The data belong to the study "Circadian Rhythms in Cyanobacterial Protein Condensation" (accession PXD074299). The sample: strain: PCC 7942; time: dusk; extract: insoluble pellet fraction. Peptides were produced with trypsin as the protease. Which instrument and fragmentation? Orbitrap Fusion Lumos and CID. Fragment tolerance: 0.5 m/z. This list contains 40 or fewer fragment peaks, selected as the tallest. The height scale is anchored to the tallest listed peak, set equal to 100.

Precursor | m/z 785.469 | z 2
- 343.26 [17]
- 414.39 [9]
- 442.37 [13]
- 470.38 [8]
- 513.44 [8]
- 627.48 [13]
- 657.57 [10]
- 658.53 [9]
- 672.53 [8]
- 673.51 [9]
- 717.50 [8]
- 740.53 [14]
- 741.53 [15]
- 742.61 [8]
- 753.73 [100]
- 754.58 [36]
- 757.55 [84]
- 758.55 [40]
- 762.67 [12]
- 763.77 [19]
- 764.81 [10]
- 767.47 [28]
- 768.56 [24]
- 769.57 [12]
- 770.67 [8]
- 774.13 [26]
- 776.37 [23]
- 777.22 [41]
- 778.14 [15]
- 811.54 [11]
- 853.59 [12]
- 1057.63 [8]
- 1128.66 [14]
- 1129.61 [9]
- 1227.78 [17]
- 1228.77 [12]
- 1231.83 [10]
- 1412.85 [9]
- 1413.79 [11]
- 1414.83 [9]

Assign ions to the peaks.
717.50  y7
1057.63  y10
1128.66  y11
1227.78  y12
343.26  b1
442.37  b2
513.44  b3
627.48  b4
740.53  b5
853.59  b6
470.38  y5-H2O
414.39  a2
776.37  prec-H2O^2+
1129.61  y11 iso1
1228.77  y12 iso1

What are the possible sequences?
1) (tmt)-LVANLITQAGANR - very strong

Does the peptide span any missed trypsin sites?
The peptide contains none.

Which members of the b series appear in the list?
b1, b2, b3, b4, b5 and b6.

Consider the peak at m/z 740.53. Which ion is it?
Peak at m/z 740.53, assigned b5: the first 5 residues (LVANL), charge 1+.

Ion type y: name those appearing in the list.
y7, y10, y11 and y12.